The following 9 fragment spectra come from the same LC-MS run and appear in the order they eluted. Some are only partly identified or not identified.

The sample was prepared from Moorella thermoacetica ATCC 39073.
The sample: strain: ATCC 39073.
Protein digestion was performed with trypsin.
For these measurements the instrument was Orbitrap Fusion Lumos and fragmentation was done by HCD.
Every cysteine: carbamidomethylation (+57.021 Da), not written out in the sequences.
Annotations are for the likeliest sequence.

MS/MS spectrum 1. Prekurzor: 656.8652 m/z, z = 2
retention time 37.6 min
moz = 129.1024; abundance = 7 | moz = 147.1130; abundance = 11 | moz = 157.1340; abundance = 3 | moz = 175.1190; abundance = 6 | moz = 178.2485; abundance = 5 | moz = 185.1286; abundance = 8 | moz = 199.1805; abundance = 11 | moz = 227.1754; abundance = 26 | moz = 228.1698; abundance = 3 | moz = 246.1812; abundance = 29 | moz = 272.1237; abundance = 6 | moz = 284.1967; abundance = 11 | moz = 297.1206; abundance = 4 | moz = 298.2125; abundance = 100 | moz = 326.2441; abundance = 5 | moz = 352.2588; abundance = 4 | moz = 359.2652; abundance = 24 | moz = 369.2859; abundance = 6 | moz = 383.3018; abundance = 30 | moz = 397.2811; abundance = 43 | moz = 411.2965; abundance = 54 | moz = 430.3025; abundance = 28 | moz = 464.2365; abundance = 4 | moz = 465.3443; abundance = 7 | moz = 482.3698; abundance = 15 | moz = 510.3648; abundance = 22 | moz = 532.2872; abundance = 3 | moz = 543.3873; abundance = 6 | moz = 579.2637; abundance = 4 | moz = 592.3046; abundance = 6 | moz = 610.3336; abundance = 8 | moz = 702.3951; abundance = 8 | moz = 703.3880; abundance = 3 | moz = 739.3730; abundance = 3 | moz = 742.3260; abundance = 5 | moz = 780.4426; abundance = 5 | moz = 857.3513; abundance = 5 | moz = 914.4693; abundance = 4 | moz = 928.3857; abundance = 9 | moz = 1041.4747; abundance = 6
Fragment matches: 610.33 is b6 | 702.40 is y6 | 175.12 is y1 | 780.44 is b8 | 914.47 is y8 | 532.29 is y4
Suggested sequence: GLARPDGLPPYR isolated at M+1, 0.70

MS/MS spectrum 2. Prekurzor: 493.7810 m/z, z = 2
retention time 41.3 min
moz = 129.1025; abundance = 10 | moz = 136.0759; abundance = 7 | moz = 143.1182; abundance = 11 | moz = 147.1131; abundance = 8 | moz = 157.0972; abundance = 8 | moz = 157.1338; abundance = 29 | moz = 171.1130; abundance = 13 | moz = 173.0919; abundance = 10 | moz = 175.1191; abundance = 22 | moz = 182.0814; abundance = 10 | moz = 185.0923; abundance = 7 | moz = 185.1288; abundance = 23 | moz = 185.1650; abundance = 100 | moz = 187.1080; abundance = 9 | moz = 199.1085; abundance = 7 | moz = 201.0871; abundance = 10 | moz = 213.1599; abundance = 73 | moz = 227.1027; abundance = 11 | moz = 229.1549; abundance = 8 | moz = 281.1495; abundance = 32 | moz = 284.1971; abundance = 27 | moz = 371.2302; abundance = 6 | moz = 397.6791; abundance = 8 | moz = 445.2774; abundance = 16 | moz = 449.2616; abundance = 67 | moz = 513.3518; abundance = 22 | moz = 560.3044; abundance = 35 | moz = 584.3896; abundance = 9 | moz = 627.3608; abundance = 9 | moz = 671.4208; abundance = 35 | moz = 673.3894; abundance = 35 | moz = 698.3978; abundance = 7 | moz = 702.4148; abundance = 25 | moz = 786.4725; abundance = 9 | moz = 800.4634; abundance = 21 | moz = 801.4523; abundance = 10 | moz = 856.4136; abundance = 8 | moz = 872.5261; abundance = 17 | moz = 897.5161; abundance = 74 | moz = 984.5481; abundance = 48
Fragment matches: 560.30 is y5 | 673.39 is y6 | 445.28 is y4 | 129.10 is y1-H2O | 173.09 is a2 | 201.09 is b2 | 786.47 is y7 | 147.11 is y1 | 371.23 is y3-NH3
Suggested sequence: EAIIN(deam)GQLK, 0.90
Formula: C43H75N11O15; Calculated mass: 985.5444 Da; Cleavages seen: 5 of 8; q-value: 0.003

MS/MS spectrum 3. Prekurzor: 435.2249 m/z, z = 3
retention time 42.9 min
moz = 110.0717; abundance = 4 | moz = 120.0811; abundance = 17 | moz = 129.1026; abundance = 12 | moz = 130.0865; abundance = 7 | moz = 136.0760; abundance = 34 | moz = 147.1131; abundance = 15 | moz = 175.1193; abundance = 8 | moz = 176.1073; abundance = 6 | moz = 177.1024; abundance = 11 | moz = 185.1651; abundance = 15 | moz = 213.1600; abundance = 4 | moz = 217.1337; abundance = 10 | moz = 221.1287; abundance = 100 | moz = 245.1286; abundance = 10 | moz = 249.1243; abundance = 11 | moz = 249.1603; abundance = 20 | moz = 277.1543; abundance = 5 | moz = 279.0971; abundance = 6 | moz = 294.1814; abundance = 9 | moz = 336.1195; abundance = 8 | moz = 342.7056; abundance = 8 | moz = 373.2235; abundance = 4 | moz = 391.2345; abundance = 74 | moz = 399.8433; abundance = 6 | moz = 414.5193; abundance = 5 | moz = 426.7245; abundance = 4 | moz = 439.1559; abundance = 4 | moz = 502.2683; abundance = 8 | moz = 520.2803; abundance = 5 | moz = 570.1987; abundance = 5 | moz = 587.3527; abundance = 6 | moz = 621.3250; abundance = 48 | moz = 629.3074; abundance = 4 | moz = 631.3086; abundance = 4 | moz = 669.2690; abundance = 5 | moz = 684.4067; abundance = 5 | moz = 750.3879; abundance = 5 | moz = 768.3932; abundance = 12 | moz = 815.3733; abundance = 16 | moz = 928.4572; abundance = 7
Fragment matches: 136.08 is imm(Y) | 815.37 is y7 | 185.17 is a2 | 147.11 is y1 | 129.10 is y1-H2O | 130.09 is y1-NH3 | 928.46 is y8 | 629.31 is y5 | 213.16 is b2 | 110.07 is imm(H)
Suggested sequence: VLYLGEHDMVK, 0.75

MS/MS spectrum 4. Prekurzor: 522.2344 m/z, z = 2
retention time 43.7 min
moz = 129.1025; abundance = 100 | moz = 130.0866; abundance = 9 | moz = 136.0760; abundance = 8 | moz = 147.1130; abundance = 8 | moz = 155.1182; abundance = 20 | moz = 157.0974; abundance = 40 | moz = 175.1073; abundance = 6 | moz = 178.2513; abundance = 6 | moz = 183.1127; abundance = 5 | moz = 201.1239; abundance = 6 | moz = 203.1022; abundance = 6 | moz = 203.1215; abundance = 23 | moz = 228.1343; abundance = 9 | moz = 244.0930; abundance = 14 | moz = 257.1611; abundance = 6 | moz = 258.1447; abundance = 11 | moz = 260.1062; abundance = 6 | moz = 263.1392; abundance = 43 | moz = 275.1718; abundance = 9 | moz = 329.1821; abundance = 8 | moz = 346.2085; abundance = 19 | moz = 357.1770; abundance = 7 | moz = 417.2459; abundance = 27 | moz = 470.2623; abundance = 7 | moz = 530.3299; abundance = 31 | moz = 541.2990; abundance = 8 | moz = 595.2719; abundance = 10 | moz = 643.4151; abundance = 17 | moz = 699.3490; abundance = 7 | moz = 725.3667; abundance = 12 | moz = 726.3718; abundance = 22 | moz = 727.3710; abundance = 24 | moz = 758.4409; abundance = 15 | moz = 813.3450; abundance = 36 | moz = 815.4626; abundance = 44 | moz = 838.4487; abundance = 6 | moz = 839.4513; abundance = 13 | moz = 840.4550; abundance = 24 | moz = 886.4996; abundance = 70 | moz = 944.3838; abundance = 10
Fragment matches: 129.10 is y1-H2O | 813.35 is y7 | 203.12 is a2 | 258.14 is y2-H2O | 944.38 is y8 | 595.27 is y5 | 130.09 is y1-NH3 | 147.11 is y1
Suggested sequence: VMSMGFDEK, 0.85
Formula: C44H70N10O15S2; Calculated mass: 1042.4464 Da; Cleavages seen: 4 of 8; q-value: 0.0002

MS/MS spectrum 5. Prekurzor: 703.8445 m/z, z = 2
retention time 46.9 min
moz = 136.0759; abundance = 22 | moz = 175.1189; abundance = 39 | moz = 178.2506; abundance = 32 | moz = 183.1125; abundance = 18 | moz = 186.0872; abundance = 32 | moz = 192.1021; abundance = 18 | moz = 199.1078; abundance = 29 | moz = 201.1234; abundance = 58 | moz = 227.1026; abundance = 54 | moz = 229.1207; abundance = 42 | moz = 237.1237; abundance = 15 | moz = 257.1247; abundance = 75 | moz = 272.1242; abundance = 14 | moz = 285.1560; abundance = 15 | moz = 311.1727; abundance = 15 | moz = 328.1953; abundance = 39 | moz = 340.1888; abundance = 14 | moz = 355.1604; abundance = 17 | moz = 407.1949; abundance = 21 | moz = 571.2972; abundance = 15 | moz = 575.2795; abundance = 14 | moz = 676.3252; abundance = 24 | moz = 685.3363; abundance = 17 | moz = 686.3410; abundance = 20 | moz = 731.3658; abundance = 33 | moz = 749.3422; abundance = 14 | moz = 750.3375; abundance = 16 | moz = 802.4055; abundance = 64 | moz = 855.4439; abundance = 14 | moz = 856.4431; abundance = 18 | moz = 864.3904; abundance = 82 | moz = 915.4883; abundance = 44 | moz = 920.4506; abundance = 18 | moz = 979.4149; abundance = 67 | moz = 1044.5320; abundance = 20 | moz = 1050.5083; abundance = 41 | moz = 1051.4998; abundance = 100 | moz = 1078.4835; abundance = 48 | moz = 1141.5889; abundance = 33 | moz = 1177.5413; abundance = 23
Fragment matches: 1051.50 is y9 | 257.12 is b4 | 186.09 is b3 | 136.08 is imm(Y)
Suggested sequence: AGGAVPTAYDQ(deam)IDK, 0.25

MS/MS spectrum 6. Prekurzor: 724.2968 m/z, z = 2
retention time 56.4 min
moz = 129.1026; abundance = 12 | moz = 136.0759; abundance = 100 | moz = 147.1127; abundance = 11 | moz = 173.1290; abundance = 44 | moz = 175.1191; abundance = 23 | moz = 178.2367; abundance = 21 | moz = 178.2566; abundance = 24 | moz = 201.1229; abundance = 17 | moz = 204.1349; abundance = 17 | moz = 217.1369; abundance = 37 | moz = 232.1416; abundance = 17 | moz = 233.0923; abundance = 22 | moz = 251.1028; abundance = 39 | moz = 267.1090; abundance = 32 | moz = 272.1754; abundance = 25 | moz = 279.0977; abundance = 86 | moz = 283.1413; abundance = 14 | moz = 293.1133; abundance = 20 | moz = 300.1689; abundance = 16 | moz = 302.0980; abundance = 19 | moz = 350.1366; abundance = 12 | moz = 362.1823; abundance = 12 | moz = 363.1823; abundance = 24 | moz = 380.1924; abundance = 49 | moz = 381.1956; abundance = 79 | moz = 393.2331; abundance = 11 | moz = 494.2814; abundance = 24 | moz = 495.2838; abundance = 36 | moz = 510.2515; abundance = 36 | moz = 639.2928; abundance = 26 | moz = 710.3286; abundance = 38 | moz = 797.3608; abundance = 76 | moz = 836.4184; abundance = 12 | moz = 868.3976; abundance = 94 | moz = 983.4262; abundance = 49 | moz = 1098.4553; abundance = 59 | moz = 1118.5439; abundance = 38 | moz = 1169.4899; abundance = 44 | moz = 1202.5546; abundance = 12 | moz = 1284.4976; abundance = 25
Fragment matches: 136.08 is imm(Y) | 868.40 is y8 | 279.10 is b2 | 797.36 is y7 | 1098.46 is y10 | 983.43 is y9 | 1169.49 is y11 | 251.10 is a2 | 710.33 is y6 | 510.25 is y4 | 639.29 is y5 | 363.18 is y3 | 175.12 is y1 | 302.10 is int. DAN(deam) | 232.14 is y2 | 350.14 is b3
Suggested sequence: YDAN(deam)DASAEFMGR, 0.99
Formula: C60H86N16O24S; Calculated mass: 1446.5722 Da; Cleavages seen: 11 of 12; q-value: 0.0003

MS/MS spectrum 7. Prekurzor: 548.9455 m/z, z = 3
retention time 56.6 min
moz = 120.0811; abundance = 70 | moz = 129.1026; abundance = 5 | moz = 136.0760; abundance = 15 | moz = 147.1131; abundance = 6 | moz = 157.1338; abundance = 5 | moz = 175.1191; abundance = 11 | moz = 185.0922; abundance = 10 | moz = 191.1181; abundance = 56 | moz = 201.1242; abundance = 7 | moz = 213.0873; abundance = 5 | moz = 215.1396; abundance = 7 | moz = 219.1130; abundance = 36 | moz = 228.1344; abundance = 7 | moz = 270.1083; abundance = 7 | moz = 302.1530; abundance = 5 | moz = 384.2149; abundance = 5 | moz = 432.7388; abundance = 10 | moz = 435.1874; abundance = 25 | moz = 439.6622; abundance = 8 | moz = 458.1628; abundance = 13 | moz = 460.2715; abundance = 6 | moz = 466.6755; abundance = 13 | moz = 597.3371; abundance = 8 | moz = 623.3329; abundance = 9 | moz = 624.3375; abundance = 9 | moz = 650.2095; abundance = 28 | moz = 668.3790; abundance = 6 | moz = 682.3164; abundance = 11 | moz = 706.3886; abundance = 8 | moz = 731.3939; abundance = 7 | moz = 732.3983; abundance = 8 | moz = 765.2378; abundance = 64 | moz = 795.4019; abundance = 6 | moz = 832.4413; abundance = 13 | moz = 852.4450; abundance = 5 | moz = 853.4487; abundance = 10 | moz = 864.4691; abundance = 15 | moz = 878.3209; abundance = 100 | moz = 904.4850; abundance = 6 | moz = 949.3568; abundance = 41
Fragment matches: 120.08 is imm(F) | 136.08 is imm(Y) | 864.47 is y7 | 432.74 is y7 2+ | 185.09 is a2 | 270.11 is b3 | 147.11 is y1 | 129.10 is y1-H2O | 384.21 is y6 2+ | 213.09 is b2
Suggested sequence: DPGYSIFPHNQQLK isolated at M+1, 0.75

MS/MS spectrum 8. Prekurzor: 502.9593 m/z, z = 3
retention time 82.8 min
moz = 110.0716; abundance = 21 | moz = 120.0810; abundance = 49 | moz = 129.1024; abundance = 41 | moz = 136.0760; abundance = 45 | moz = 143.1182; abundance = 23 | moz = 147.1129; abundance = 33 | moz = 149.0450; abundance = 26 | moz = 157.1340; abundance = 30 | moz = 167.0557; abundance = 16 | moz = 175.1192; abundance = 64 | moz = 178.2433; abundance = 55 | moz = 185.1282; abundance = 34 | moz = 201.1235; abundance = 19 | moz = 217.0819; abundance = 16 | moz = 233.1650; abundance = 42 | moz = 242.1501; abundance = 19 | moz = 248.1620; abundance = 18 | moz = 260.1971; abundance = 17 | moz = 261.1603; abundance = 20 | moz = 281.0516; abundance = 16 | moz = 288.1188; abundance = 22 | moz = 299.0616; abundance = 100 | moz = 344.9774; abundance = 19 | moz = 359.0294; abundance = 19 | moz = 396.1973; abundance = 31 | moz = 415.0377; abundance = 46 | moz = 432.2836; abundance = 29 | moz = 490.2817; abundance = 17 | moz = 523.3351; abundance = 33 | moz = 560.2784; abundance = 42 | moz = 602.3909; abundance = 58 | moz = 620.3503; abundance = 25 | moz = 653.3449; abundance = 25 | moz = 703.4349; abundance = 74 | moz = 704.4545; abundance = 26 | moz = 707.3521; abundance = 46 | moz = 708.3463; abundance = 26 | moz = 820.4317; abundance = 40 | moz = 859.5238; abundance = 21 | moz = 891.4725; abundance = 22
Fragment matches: 703.43 is y7 | 602.39 is y6 | 120.08 is imm(F) | 233.17 is a2 | 129.10 is y1-H2O | 147.11 is y1 | 432.28 is y4 | 288.12 is int. SEA | 859.52 is y9 | 261.16 is b2 | 242.15 is int. GIA | 248.16 is y2
Suggested sequence: LFSEAVGVTGIALTK isolated at M+1, 0.99
Formula: C69H116N16O21; Calculated mass: 1504.8501 Da; Cleavages seen: 7 of 14; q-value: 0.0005

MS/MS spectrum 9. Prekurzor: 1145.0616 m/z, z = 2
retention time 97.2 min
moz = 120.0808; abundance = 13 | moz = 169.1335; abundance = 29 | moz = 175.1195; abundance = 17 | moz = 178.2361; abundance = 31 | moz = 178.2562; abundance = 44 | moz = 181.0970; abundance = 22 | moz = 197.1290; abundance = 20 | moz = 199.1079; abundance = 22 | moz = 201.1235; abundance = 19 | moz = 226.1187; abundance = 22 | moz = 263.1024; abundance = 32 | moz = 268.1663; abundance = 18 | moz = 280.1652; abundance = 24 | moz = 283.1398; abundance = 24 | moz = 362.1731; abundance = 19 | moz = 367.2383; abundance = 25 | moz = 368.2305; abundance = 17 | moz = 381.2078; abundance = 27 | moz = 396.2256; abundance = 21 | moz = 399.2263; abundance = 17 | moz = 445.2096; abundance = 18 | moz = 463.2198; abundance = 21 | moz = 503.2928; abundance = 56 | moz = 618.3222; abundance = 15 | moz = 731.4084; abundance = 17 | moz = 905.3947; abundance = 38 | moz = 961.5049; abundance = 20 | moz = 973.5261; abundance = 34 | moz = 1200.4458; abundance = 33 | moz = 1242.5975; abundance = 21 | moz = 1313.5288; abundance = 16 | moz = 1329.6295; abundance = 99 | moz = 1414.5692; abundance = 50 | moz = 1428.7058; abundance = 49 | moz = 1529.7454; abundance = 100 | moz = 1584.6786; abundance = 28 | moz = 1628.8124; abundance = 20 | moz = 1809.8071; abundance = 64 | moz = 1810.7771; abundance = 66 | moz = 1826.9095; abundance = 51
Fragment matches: 1529.75 is y14 | 1329.63 is y12 | 503.29 is y4 | 1826.91 is y17 | 1428.71 is y13 | 973.53 is y8 | 263.10 is b2 | 199.11 is int. TP | 181.10 is int. TP-H2O | 1242.60 is y11 | 463.22 is b4 | 1628.81 is y15 | 362.17 is b3 | 201.12 is int. VT | 445.21 is b4-H2O | 175.12 is y1 | 399.23 is int. VTPT | 731.41 is y6 | 618.32 is y5 | 120.08 is imm(F)
Suggested sequence: FDVTPTVTVSD(-h2o)GDLEIDTVQR, 0.45; alternatively FDVTPTVTVSDGD(-h2o)LEIDTVQR, 0.45